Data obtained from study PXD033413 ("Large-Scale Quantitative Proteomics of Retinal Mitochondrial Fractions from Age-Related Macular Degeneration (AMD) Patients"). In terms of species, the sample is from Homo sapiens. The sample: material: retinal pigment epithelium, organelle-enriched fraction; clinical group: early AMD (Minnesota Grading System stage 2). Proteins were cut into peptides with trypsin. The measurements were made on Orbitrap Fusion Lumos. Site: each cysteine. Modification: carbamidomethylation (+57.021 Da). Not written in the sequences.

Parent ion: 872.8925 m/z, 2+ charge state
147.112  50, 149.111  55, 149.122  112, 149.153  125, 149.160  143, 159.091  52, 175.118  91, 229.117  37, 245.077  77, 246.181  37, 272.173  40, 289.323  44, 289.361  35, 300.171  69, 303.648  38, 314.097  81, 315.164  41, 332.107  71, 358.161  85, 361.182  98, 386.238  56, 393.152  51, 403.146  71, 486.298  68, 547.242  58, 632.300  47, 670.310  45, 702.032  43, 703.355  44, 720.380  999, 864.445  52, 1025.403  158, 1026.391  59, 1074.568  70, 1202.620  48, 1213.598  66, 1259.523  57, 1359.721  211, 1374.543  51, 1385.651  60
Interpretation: DSEAESKYDPPFGFR
Estimated confidence: 90%
Share of listed intensity explained: 43% | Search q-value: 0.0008 | Organism: Homo sapiens
Fragment annotation:
147.112  50 ?, 149.111  55 ?, 149.122  112 ?, 149.153  125 ?, 149.160  143 ?, 159.091  52 ?, 175.118  91 y1+, 229.117  37 ?, 245.077  77 ?, 246.181  37 ?, 272.173  40 ?, 289.323  44 ?, 289.361  35 ?, 300.171  69 ?, 303.648  38 ?, 314.097  81 b3-H2O+, 315.164  41 ?, 332.107  71 b3+, 358.161  85 ?, 361.182  98 ?, 386.238  56 ?, 393.152  51 ?, 403.146  71 b4+, 486.298  68 ?, 547.242  58 ?, 632.300  47 ?, 670.310  45 ?, 702.032  43 ?, 703.355  44 y6-NH3+, 720.380  999 y6+, 864.445  52 ?, 1025.403  158 b9+, 1026.391  59 ?, 1074.568  70 ?, 1202.620  48 ?, 1213.598  66 y10+, 1259.523  57 ?, 1359.721  211 ?, 1374.543  51 ?, 1385.651  60 ?